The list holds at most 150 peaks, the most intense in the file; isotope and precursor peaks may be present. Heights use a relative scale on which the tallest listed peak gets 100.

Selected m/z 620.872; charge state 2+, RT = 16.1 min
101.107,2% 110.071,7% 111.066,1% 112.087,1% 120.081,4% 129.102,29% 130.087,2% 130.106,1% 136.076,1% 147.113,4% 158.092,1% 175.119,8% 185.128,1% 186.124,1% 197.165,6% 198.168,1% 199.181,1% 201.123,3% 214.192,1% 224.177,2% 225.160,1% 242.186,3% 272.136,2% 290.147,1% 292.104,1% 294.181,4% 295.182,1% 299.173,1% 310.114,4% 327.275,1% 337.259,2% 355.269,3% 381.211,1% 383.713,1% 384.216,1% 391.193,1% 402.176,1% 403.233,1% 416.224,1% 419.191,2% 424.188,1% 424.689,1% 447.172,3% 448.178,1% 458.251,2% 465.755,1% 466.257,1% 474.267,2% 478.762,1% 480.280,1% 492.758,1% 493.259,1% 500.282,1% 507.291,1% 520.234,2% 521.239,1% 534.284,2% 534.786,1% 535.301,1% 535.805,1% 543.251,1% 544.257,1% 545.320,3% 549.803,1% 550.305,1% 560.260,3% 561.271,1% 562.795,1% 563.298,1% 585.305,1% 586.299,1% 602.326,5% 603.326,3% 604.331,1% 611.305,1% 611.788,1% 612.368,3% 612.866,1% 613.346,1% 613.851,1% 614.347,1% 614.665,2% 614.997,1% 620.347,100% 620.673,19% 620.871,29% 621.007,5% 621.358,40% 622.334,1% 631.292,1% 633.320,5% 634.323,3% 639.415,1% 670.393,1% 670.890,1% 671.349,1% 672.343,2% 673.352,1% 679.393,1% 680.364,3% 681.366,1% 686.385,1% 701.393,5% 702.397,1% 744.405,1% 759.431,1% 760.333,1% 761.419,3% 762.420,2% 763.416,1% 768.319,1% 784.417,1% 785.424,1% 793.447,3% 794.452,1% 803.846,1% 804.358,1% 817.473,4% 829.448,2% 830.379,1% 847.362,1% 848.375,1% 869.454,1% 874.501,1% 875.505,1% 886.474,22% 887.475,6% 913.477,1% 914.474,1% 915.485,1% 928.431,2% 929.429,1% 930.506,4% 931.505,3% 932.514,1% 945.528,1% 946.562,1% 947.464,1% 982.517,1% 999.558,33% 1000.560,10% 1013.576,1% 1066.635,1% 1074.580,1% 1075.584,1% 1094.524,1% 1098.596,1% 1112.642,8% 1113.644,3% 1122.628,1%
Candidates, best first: {"KIIGQVQAIDR": "confident"}
Monoisotopic mass: 1239.7299 Da
Source protein: Metal-sensitive transcriptional repressor (Amuc_1838, B2UN44)
Residues: 16-26
Organism: Akkermansia muciniphila
Residues whose order the peaks leave open: none
Fragment ions: 101.107 is a1, 112.087 is imm. R-NH3, 158.092 is y1-NH3, 175.119 is y1, 185.128 is int(AI), 214.192 is a2, 224.177 is b2-H2O, 225.160 is b2-NH3, 242.186 is b2, 272.136 is y2-H2O, 290.147 is y2, 299.173 is int(IGQ), 327.275 is a3, 337.259 is b3-H2O, 355.269 is b3, 403.233 is y3, 474.267 is y4, 500.282 is y9 2+, 585.305 is y5-NH3, 602.326 is y5, 603.326 is y5 M+1, 604.331 is y5 M+2, 620.871 is parent 2+, 639.415 is b6, 701.393 is y6, 702.397 is y6 M+1, 829.448 is y7, 869.454 is y8-NH3, 886.474 is y8, 887.475 is y8 M+1, 999.558 is y9, 1000.560 is y9 M+1, 1066.635 is b10, 1112.642 is y10, 1113.644 is y10 M+1
Probable second peptide in the scan: DGHHIAESVFK (2+, m/z 620.31): 147.113 is y1, 294.181 is y2, 310.114 is b3, 447.172 is b4, 480.280 is y4, 560.260 is b5, 631.292 is b6, 680.364 is y6, 760.333 is b7, 793.447 is y7, 930.506 is y8

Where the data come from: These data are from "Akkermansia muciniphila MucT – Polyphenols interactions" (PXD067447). The sample was sourced from Akkermansia muciniphila ATCC BAA-835. Recorded for this sample: strain: MucT (ATCC BAA-835); material: cells; medium: basal medium; treatment: vehicle control; time: 21 h. The proteins had been digested by trypsin. The instrument was Orbitrap Exploris 480, and the fragmentation method was HCD.